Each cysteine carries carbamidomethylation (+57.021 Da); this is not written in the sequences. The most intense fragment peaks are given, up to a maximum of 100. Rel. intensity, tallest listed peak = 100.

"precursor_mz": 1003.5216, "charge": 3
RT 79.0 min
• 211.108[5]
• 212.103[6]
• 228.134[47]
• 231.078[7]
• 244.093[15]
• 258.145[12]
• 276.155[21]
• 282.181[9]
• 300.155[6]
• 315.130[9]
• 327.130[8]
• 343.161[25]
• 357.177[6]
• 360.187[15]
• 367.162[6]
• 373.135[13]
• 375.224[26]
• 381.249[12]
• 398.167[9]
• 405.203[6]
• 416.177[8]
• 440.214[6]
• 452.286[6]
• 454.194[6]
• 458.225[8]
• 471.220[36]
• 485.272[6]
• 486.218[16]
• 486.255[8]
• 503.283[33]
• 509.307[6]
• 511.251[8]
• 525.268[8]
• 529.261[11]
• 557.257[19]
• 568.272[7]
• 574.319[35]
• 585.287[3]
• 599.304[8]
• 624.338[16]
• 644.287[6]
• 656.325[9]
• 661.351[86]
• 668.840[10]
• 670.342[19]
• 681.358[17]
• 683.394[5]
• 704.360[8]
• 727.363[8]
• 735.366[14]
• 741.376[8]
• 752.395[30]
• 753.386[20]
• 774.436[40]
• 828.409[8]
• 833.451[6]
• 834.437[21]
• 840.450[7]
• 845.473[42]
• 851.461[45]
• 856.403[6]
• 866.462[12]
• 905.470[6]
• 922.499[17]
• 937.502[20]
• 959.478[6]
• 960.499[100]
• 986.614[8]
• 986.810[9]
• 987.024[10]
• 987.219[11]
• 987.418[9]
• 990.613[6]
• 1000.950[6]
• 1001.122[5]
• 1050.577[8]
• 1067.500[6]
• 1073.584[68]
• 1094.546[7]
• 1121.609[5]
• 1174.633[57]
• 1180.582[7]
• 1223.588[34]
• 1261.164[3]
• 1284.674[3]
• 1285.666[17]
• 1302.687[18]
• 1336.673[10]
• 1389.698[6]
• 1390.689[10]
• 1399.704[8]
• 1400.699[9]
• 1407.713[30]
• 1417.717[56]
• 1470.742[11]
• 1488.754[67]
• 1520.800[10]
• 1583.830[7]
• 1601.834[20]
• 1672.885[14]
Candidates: {"NLDQPLAVAGDELAIADQTIDALSAQVEK": "very high"}
Chemical formula: C129H214N34O48
Theoretical neutral mass: 3007.5350 Da
Error: +2.7 ppm
Explained intensity: 76%
Bond coverage: 25 of 28
Protein match: Putative methyl-accepting chemotaxis protein sll0041 (sll0041, Q55445)
Protein's organism: Synechocystis sp.
Measured neutral mass: 3007.543 Da
Stretches of unproven order: N1-L2, G10-D11, E28-K29
Fragment assignments:
ion	m/z
y9	960.499
y6	661.351
y10	1073.584
y14	1488.754
y11	1174.633
y13	1417.717
b2	228.134
b8	851.461
y8	845.473
y7	774.436
b4	471.220
y5	574.319
b12	1223.588
y4	503.283
b7	752.395
b14	1407.713
y3	375.224
b3	343.161
y2	276.155
b8-NH3	834.437
y15	1601.834
y12	1302.687
b9	922.499
y12-NH3	1285.666
b6	681.358
internal DQ	244.093
b7-NH3	735.366
y16	1672.885
internal AGDE	373.135
internal PLAV	381.249
y2-H2O	258.145
y14-H2O	1470.742
b14-NH3	1390.689
b15	1520.800
b13	1336.673
internal PLA	282.181
y13-NH3	1400.699
internal ADQ	315.130
y4-NH3	486.255
y13-H2O	1399.704
internal ADQT	416.177
internal DQTI	458.225
b5	568.272
y15-H2O	1583.830
b11	1094.546
b14-H2O	1389.698
internal LDQ	357.177
b9-NH3	905.470
internal PLAVAG	509.307
internal IAD	300.155
y4-H2O	485.272
b8-H2O	833.451
b4-NH3	454.194
internal PLAVA	452.286
b2-NH3	211.108
y12-H2O	1284.674
y25-NH3²⁺	1261.164

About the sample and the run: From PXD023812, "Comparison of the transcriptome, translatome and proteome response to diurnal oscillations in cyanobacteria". The origin of the sample is Synechocystis sp. PCC 6803 substr. GT-I. The sample: strain: PCC 6803 substrain GT-I; material: cells; medium: BG-11; setting: turbidostat photobioreactor, artificial day-night light regime, 7% CO2. Cleavage enzyme: trypsin. The measurements used Q Exactive HF as the mass spectrometer and HCD for fragmentation.